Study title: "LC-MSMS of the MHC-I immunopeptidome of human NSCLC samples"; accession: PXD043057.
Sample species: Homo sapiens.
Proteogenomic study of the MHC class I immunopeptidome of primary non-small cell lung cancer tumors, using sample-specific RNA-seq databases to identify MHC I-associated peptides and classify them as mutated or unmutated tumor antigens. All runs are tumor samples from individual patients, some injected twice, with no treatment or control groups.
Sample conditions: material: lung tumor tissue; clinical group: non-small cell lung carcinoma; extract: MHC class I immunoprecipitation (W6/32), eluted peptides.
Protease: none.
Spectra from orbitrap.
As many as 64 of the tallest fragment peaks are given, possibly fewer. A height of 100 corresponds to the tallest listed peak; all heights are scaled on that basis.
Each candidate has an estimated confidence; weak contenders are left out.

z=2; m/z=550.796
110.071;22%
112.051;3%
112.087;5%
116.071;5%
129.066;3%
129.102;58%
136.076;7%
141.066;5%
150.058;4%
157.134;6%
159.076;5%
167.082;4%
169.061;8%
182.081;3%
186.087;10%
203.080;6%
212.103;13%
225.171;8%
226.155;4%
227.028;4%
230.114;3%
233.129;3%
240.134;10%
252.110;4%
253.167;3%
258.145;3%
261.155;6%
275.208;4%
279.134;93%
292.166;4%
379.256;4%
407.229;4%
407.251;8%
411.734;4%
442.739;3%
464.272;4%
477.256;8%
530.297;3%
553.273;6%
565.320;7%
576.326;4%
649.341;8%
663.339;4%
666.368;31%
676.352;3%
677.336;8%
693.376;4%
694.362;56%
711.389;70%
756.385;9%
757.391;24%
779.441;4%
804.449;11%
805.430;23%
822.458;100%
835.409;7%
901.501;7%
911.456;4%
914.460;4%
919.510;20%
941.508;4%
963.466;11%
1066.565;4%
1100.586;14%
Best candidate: RIHTGEKPY
Certainty: 50%
Not ruled out: RLHTGEKPY - 50%
Precursor neutral mass: 1099.577 Da
Fragment assignments, taking the likeliest candidate:
y1: 182.08
y2: 279.13
y3: 407.23
b3: 407.25
b5: 565.32
b6: 694.36
b7: 822.46
b7++: 411.73
b8: 919.51
b2-NH3: 253.17
b6-H2O: 676.35
b6-NH3: 677.34
b7-H2O: 804.45
b7-NH3: 805.43
b8-H2O: 901.50
a3: 379.26
a6: 666.37
precursor: 1100.59
int(TG-H2O): 141.07
int(TG): 159.08
int(KP): 226.16
int(EK-H2O): 240.13
int(EK): 258.15
imm H: 110.07
imm R-NH3: 112.09
imm Y: 136.08